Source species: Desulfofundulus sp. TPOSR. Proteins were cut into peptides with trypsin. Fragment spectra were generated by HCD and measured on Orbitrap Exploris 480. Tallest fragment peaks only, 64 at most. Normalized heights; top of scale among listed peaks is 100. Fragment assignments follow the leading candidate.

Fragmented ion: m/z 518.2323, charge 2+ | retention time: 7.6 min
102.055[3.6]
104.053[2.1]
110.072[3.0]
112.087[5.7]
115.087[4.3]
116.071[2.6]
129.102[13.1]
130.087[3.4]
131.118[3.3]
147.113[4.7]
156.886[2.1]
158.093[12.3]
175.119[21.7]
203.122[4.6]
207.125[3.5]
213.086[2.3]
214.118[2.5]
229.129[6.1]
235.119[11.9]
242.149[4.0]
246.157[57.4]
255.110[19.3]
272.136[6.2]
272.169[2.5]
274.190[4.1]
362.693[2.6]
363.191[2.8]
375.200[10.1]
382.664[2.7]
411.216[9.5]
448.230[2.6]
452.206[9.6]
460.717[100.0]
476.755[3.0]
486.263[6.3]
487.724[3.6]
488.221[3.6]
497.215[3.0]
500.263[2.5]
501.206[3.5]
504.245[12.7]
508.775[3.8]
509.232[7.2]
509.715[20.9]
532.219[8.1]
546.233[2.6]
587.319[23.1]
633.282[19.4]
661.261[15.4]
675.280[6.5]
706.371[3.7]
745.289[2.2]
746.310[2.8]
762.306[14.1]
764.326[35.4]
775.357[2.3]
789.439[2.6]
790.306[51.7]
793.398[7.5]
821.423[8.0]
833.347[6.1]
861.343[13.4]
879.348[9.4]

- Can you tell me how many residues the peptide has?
  Residue count: 8.

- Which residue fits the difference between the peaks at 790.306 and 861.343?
  Gap of 71.037 observed, consistent with residue mass 71.037 for alanine (A).

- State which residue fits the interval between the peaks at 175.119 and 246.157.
  Observed 71.038, residue mass 71.037, matched to alanine (A).

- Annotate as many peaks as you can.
  102.055 immonium E | 104.053 immonium M | 112.087 immonium R-NH3 | 158.093 y1-NH3 | 175.119 y1 | 229.129 y2-NH3 | 246.157 y2 | 255.110 b2-NH3 | 272.136 b2 | 375.200 y3 | 382.664 y6++ | 452.206 y7-NH3++ | 460.717 y7++ | 504.245 y4 | 509.715 precursor-NH3++ | 532.219 b4 | 546.233 internal RMEE | 633.282 y5 | 661.261 b5 | 746.310 y6-H2O | 762.306 a6 | 764.326 y6 | 790.306 b6 | 833.347 a7 | 861.343 b7

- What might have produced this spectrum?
  DRMEEEAR
Reliability: 99%
Lower-ranked matches: -

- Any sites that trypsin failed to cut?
  Number missed: 1, directly after R2.

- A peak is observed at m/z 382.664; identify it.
  The signal at m/z 382.664 is annotated y6++: the last 6 residues (MEEEAR), charge 2+.

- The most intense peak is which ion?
  That's y7++ at m/z 460.717, in other words the last 7 residues (RMEEEAR), charge 2+.

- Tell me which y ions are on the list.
  y1, y2, y3, y4, y5, y6 and y7.